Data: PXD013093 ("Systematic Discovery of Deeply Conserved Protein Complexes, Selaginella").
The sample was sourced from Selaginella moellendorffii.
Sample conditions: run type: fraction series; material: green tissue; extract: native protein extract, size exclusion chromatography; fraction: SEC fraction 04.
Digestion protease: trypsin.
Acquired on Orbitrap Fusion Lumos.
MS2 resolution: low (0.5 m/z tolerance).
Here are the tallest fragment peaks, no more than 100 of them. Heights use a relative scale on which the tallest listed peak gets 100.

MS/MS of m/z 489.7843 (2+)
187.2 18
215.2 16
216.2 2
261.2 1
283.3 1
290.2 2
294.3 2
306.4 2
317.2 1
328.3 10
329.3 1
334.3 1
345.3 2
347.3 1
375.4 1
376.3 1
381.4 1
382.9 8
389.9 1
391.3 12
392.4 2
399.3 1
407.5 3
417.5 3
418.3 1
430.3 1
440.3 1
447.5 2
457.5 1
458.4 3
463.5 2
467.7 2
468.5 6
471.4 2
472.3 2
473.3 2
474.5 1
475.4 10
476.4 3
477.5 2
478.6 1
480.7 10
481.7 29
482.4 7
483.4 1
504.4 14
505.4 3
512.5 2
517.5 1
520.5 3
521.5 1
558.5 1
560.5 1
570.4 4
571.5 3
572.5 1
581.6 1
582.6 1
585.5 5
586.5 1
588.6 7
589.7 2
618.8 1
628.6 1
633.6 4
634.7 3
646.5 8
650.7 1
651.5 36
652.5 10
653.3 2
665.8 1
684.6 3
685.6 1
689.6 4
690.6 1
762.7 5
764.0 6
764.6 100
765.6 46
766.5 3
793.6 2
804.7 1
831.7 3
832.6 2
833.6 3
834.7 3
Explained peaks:
187.2  a2
215.2  b2
328.3  b3
382.9  y6^2
391.3  y3
392.4  y3+i
475.4  b4
476.4  b4+i
480.7  prec-H2O^2
481.7  prec-NH3^2
504.4  y4
505.4  y4+i
570.4  b5-H2O
588.6  b5
589.7  b5+i
651.5  y5
652.5  y5+i
689.6  b6
690.6  b6+i
764.6  y6
765.6  y6+i
Best candidate: TILFLTDR
P(correct): 99%
Formula: C45H75N11O13
Theoretical neutral mass: 977.5546 Da
Precursor error: -0.5 ppm
Matched intensity: 71%
Bond coverage: 5 of 7
Observed mass: 977.554 Da
Residues whose order the peaks leave open: T1-I2, D7-R8